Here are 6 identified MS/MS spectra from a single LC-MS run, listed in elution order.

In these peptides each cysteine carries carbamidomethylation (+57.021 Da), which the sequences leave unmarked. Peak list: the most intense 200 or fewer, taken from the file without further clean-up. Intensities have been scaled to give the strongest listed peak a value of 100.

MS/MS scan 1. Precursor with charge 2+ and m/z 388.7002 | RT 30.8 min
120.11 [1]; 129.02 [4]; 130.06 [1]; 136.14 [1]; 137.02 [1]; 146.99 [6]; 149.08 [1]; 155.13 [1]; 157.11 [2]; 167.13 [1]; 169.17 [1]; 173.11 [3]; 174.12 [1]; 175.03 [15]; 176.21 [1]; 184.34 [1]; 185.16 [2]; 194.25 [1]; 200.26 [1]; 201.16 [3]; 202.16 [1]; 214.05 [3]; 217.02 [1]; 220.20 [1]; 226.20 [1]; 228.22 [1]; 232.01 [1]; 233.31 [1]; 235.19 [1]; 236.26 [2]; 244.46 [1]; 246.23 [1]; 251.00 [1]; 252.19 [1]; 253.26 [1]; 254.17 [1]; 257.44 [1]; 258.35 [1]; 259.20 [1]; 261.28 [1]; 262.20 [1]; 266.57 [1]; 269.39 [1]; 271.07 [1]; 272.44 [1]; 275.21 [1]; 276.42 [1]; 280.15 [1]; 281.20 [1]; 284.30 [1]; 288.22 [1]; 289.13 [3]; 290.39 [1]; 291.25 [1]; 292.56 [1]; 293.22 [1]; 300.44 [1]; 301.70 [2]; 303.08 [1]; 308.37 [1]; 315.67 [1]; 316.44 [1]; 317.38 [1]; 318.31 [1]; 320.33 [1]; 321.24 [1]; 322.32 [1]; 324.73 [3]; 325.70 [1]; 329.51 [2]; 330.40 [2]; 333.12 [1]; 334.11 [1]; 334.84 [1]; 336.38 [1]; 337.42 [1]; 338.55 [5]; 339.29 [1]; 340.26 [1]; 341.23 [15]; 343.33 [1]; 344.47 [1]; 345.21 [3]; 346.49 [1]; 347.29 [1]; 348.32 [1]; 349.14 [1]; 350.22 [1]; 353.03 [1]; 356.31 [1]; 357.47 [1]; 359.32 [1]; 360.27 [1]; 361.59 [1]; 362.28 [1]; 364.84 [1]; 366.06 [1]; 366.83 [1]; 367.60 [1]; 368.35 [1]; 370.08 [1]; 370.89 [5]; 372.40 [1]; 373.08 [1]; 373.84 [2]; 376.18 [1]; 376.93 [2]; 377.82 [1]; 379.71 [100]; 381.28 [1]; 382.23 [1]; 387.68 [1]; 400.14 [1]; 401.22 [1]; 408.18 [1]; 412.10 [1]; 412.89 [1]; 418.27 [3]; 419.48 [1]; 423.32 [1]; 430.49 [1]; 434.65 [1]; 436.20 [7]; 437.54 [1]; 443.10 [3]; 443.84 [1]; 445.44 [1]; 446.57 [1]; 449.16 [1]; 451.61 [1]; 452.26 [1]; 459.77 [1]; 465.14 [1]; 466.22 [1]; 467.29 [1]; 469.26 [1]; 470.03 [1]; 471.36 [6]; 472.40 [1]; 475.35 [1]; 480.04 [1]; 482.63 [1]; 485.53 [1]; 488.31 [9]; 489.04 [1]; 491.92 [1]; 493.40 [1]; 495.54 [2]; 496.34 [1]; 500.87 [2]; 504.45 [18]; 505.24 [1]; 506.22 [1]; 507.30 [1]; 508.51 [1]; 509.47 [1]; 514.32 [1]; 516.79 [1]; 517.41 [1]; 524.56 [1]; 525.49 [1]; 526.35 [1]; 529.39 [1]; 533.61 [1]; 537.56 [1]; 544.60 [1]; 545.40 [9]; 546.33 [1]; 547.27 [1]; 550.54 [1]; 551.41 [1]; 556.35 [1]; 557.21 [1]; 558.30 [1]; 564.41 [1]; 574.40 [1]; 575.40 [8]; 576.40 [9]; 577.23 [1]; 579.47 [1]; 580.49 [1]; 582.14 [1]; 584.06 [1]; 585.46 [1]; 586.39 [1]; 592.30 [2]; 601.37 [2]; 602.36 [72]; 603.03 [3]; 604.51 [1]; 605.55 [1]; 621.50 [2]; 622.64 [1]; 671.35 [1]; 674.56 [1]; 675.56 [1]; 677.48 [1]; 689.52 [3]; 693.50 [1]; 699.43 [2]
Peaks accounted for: 175.03: b2, 214.05: b3-H2O, 289.13: b4, 301.70: y6++, 341.23: y3, 345.21: y7++, 379.71: parent-H2O++, 418.27: b5-H2O, 436.20: b5, 471.36: y4-NH3, 472.40: y4-NH3 M+1, 488.31: y4, 545.40: y5, 546.33: y5 M+1, 602.36: y6, 689.52: y7
Sequence: SSGGFGVR(+10) (99%)
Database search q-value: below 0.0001

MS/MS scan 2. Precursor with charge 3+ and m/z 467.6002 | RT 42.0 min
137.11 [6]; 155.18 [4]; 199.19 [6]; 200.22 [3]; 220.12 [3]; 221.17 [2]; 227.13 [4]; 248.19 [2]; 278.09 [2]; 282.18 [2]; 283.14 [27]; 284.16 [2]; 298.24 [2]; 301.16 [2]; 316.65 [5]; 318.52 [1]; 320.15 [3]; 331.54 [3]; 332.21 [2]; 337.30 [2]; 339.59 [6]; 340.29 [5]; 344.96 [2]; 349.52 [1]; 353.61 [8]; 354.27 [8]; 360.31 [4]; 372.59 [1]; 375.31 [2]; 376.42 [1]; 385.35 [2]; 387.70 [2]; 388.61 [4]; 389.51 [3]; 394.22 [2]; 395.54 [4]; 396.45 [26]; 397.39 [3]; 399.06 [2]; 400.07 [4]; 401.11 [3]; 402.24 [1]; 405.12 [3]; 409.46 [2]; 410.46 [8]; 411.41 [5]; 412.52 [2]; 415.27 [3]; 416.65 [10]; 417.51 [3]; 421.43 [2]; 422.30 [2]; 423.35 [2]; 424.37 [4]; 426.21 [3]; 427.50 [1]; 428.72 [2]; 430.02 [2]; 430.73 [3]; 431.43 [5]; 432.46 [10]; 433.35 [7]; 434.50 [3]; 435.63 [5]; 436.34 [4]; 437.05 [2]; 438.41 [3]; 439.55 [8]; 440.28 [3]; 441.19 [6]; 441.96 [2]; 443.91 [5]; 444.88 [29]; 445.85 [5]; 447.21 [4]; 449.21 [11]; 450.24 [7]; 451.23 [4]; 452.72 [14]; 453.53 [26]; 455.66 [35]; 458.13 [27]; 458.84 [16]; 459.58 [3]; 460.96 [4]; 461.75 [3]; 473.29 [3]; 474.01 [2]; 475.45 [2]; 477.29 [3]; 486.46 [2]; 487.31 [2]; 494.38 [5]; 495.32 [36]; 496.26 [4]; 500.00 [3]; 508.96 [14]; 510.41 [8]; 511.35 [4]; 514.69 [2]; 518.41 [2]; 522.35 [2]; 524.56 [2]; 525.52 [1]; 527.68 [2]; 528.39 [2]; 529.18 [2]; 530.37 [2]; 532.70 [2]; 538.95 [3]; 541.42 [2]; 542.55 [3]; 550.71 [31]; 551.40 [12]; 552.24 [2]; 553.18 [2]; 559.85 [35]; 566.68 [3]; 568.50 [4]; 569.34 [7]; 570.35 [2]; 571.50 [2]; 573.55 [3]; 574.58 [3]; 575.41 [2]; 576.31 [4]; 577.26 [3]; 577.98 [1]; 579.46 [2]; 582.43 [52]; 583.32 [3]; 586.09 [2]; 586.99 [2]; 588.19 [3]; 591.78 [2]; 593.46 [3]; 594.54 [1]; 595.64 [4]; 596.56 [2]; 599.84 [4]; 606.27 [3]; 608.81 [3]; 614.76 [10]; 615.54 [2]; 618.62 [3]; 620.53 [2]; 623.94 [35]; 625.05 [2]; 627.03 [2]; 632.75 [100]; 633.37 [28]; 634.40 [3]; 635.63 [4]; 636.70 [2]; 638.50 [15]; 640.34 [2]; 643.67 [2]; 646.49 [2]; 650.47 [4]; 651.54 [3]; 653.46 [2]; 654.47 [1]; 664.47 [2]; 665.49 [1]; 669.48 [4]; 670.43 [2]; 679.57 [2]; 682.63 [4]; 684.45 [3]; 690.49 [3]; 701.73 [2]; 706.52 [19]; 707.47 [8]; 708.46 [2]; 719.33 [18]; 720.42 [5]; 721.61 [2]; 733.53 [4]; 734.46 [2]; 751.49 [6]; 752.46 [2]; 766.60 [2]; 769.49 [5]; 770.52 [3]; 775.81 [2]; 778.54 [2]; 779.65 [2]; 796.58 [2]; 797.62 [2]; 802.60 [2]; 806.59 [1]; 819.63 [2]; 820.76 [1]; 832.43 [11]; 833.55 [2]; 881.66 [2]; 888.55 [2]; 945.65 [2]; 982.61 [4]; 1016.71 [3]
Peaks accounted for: 155.18: y1, 283.14: y3, 444.88: b8-H2O++, 495.32: y5, 496.26: y5 M+1, 508.96: y10++, 550.71: b10-H2O++, 559.85: b10++, 569.34: b5, 570.35: b5 M+1, 582.43: y11++, 614.76: b12-H2O++, 623.94: b12++, 632.75: y12++, 719.33: y7, 720.42: y7 M+1, 769.49: b7, 770.52: b7 M+1, 832.43: y8, 833.55: y8 M+1
Sequence: K(+8)TFAIISHPDAGK(+8) (99%)
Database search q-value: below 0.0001

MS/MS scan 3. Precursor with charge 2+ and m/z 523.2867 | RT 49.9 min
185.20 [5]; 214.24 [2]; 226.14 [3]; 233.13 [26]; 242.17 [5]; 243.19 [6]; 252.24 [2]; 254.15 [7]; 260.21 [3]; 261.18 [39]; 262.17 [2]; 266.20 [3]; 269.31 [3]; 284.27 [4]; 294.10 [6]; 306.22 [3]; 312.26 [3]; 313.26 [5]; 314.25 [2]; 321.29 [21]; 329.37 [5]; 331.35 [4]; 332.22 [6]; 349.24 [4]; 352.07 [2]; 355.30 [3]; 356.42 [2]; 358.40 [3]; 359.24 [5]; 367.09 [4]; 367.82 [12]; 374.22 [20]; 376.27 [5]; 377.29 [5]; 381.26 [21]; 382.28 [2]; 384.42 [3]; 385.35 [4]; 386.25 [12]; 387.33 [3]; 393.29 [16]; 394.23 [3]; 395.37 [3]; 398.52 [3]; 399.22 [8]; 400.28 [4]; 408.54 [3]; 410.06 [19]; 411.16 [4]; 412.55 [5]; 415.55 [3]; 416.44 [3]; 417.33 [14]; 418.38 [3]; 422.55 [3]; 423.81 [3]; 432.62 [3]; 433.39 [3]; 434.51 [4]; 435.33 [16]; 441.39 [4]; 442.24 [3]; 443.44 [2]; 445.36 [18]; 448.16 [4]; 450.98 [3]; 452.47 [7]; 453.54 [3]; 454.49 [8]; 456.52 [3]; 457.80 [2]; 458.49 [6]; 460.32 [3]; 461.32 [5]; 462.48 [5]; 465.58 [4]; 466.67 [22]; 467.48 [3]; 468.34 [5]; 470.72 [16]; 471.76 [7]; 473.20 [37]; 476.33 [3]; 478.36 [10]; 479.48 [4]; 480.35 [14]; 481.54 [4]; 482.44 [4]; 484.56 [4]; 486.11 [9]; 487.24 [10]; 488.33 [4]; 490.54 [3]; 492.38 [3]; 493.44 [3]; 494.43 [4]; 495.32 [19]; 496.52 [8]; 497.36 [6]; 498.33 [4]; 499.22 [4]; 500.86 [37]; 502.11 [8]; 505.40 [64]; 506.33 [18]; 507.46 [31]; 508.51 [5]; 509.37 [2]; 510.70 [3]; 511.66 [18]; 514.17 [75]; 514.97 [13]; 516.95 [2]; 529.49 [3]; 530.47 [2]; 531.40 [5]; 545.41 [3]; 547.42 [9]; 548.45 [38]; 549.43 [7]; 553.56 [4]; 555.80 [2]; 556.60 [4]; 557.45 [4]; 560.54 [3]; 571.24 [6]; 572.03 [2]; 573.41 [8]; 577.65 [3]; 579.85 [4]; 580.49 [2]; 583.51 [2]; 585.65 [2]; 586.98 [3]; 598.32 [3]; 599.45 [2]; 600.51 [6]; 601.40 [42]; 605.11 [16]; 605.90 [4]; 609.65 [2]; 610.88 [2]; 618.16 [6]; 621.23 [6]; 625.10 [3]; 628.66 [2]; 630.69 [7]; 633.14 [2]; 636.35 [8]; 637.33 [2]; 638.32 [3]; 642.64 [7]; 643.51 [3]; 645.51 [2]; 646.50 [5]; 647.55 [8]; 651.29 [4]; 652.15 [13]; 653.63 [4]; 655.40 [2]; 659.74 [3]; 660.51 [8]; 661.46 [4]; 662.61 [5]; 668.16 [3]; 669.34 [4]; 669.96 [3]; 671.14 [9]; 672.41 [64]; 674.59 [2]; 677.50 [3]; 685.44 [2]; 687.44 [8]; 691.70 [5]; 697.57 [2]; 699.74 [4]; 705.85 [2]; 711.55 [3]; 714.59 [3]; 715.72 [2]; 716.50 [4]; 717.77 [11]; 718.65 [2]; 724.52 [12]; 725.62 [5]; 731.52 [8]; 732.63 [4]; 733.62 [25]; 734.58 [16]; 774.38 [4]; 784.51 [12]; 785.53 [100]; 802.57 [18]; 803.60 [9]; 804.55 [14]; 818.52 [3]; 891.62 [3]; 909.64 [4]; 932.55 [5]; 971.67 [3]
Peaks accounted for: 185.20: y1, 243.19: b2-H2O, 261.18: b2, 374.22: b3, 386.25: y4, 387.33: y4 M+1, 393.29: y8++, 417.33: a4, 445.36: b4, 473.20: y5, 514.17: parent-H2O++, 573.41: b5, 601.40: y6, 660.51: b6, 661.46: b6 M+1, 672.41: y7, 785.53: y8, 932.55: y9
Sequence: IFLAQSGGSR(+10) (99%)
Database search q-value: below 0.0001

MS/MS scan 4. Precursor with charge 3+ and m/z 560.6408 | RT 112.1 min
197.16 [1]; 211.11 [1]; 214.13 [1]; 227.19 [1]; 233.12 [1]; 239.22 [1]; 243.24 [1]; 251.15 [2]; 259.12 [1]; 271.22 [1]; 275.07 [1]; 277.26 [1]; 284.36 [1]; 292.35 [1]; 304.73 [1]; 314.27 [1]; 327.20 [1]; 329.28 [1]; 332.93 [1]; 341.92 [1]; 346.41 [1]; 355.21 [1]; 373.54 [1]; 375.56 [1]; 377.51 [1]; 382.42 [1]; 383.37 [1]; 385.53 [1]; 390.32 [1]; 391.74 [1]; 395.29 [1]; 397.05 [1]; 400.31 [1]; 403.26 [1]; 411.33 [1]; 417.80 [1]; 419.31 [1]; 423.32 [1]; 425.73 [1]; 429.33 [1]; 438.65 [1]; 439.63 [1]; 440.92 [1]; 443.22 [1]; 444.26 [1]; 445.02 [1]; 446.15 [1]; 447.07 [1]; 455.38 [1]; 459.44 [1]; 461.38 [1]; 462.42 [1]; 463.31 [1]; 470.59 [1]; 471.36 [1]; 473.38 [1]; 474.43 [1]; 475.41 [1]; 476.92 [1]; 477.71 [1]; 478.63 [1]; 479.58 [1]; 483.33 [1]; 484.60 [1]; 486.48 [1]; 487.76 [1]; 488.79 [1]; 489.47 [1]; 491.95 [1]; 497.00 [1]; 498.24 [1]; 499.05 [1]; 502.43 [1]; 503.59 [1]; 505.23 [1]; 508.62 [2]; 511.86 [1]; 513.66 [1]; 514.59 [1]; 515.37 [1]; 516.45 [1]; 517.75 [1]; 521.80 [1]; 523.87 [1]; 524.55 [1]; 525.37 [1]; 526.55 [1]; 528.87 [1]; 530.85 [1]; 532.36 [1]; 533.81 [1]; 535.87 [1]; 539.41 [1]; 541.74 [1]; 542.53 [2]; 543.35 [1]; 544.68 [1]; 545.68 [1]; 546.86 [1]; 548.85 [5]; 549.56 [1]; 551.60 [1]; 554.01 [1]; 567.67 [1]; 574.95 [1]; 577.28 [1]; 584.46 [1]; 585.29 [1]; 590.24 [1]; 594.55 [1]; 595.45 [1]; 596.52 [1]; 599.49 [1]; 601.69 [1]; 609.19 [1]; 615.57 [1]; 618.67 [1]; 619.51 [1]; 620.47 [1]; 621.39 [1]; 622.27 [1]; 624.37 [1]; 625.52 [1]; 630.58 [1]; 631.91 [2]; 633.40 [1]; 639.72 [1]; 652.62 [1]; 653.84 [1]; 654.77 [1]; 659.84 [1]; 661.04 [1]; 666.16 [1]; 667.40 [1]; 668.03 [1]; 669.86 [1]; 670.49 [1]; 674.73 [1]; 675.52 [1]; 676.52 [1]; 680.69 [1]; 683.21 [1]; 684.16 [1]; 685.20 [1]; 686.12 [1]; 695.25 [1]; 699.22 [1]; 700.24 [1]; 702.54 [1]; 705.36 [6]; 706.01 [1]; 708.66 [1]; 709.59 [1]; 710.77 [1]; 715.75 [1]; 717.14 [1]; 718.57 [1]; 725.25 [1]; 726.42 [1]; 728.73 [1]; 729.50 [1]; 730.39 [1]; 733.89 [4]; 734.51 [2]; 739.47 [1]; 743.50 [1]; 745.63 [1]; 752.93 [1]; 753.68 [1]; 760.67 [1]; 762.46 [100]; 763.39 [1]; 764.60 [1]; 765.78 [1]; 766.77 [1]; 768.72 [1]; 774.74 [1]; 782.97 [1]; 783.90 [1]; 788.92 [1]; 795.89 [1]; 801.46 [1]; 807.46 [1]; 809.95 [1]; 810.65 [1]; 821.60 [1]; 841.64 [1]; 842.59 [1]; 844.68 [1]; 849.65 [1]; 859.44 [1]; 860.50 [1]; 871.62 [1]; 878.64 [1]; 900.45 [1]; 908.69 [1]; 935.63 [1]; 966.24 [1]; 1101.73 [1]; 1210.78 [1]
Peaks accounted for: 508.62: y13+++, 705.36: y11++, 733.89: y12++, 762.46: y13++
Sequence: GVGGFNTILK(+8)EIEER(+10) (90%)
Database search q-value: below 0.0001

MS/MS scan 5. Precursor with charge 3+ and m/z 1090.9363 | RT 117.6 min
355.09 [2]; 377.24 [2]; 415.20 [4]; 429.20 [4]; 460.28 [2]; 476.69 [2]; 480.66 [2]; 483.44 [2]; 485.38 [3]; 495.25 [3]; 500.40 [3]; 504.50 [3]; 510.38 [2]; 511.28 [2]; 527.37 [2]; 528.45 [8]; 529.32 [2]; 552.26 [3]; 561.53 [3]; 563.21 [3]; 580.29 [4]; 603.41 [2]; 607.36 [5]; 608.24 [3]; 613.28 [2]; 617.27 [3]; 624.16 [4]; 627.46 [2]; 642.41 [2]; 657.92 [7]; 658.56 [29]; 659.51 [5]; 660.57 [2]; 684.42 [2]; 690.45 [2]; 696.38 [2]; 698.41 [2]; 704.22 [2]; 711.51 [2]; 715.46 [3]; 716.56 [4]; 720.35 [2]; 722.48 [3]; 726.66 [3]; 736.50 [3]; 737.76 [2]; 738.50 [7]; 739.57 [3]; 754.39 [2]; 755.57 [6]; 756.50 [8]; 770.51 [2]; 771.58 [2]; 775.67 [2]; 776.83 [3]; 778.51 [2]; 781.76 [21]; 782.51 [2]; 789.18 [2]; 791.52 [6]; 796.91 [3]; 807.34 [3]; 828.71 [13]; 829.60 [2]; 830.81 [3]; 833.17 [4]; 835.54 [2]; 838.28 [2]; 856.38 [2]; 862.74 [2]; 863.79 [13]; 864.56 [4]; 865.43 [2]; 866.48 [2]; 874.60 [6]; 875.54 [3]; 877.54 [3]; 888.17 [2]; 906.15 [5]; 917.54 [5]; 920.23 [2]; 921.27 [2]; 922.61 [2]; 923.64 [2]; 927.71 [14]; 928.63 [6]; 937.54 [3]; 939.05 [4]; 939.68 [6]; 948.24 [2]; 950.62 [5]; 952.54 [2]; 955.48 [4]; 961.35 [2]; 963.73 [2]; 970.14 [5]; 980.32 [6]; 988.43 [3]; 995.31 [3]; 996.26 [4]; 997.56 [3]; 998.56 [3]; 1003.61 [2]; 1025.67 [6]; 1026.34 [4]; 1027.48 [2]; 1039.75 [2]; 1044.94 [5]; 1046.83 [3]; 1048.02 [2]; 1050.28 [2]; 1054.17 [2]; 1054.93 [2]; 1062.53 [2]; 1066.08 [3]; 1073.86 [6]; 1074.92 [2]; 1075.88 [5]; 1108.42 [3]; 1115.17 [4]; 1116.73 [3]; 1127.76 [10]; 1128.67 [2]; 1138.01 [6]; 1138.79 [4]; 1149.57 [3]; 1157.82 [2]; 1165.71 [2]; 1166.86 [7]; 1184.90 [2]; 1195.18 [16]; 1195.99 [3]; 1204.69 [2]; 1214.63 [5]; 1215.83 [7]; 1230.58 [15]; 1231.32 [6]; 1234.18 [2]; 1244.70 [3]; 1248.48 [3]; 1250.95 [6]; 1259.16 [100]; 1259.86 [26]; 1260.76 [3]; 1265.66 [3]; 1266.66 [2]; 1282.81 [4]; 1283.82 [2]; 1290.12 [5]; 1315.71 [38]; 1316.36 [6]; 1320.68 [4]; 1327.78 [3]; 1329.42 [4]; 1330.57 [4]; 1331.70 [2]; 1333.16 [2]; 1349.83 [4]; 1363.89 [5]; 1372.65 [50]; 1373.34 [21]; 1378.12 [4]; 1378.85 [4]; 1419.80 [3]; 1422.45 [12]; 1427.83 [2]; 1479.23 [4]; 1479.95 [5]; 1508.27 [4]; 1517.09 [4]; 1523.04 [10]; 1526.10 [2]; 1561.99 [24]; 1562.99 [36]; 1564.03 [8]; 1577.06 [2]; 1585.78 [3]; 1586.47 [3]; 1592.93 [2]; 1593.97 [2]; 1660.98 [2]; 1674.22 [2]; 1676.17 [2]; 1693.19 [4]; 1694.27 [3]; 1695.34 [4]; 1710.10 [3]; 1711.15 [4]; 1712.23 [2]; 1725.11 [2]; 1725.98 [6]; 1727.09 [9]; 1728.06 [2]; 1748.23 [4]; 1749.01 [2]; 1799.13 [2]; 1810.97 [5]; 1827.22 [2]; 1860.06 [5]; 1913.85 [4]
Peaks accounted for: 504.50: y4, 528.45: b5, 529.32: b5 M+1, 561.53: y5, 658.56: y6, 659.51: y6 M+1, 755.57: b7, 781.76: y15++, 828.71: y8, 829.60: y8 M+1, 927.71: y9, 928.63: y9 M+1, 997.56: b10, 1127.76: y11, 1128.67: y11 M+1, 1230.58: y24++, 1259.16: y25++, 1282.81: b13, 1283.82: b13 M+1, 1315.71: y26++, 1372.65: y27++, 1561.99: y15, 1710.10: b17, 1711.15: b17 M+1, 1748.23: y17
Sequence: INSNVNIGANSVVLQSVPSYSTVVGIPGHIVK(+8) (99%)
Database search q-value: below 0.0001

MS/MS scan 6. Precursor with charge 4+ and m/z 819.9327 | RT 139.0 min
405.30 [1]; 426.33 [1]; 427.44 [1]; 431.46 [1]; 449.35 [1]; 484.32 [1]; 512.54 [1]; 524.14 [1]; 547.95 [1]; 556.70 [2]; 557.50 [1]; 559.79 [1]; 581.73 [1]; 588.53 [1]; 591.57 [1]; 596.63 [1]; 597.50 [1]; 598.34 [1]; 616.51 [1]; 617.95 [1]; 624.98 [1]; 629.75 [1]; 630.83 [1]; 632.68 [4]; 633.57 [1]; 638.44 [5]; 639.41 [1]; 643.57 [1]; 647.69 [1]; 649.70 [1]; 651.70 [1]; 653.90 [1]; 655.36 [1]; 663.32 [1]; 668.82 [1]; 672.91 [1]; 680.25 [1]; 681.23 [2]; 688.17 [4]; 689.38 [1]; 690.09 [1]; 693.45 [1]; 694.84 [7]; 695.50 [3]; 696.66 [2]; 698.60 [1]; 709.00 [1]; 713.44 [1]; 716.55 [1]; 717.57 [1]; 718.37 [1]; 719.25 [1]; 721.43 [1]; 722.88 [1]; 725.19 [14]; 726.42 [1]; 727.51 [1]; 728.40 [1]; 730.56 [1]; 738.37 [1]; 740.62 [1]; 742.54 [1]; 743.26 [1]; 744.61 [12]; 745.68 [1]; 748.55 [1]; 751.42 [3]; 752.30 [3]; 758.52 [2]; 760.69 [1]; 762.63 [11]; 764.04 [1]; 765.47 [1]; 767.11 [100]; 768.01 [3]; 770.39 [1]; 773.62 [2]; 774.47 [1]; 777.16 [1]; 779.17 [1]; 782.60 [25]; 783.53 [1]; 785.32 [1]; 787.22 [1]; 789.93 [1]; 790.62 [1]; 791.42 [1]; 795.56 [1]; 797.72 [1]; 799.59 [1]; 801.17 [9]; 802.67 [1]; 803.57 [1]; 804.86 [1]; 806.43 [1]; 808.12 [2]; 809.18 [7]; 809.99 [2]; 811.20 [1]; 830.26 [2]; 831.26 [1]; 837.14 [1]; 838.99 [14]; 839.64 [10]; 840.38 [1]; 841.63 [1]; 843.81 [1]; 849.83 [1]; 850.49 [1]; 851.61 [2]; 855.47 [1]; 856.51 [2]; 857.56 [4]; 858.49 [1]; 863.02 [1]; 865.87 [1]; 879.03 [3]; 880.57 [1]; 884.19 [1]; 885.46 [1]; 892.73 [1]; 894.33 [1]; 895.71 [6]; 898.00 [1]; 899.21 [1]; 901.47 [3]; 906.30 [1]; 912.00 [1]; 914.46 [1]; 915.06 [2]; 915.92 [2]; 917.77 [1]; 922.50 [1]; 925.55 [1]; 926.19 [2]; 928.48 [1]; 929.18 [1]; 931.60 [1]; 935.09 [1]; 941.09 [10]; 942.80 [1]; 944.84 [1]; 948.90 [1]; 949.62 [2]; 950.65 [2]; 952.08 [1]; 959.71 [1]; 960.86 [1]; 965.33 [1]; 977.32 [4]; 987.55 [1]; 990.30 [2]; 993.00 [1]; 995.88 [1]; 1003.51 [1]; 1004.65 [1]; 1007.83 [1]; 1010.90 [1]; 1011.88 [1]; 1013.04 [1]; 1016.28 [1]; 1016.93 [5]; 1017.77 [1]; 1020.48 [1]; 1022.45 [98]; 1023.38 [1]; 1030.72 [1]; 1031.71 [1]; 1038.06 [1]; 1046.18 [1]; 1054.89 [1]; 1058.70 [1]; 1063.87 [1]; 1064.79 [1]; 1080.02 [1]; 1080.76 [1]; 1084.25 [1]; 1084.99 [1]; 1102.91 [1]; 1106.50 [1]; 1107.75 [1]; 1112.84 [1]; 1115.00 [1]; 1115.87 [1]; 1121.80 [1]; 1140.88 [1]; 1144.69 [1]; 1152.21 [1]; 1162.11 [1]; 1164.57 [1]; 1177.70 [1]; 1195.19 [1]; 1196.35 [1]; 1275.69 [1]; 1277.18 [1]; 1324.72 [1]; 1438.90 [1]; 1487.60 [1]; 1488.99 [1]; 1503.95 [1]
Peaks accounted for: 632.68: y12++, 725.19: y14++, 744.61: b12++ or b6, 773.62: y15-H2O++, 782.60: y15++, 801.17: b13++, 838.99: y16++, 857.56: b14++, 879.03: y24+++, 895.71: y17++, 941.09: y25+++, 950.65: y9, 977.32: y18++, 1022.45: y27+++
Sequence: VIPFWTDHISQYLLDGQTVLVSAHGNSIR(+10) (99%)
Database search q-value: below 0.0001

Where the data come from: The sample comes from Staphylococcus aureus subsp. aureus str. Newman. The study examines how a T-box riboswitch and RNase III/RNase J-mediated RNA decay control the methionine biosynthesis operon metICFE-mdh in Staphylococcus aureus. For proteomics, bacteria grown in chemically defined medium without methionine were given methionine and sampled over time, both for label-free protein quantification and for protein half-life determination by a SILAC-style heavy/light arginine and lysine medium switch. Protein cleavage by trypsin. The technique used to fragment the peptides was CID. Fragment masses are of low resolution, good to about 0.5 m/z.